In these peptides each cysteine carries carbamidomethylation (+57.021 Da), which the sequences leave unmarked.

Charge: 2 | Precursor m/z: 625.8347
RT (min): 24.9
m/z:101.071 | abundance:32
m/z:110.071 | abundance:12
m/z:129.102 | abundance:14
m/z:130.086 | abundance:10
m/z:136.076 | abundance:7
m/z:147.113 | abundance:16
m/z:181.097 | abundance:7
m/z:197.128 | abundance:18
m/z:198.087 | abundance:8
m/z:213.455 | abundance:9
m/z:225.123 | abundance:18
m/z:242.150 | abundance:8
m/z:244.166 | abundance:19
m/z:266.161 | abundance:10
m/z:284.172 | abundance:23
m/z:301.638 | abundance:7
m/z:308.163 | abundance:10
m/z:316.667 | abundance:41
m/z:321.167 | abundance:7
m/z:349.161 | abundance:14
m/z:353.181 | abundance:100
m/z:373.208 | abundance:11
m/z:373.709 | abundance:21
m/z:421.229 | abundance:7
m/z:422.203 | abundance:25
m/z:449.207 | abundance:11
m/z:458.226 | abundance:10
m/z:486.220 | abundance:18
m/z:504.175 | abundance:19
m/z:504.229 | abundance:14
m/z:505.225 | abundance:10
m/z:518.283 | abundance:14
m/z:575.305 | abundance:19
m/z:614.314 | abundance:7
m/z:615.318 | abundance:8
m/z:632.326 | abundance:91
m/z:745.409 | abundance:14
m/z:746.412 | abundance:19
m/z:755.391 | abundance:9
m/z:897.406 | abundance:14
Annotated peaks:
y1 +K	147.113
y2 +P	244.166
y7	755.391
y1-H2O	129.102
y1-NH3	130.086
y6-NH3++	321.167
Candidates, best first: {"PPSTLPDEVAPK": "60%"}
Measured neutral mass: 1249.655 Da

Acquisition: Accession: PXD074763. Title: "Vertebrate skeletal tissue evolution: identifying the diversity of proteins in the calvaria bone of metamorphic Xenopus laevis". Sampled organism(s): Xenopus laevis. Recorded for this sample: material: calvaria bone (frontoparietal); time: stage NF60 (metamorphic tadpole). Digestion protease: trypsin. These are HCD spectra acquired on Q Exactive HF-X.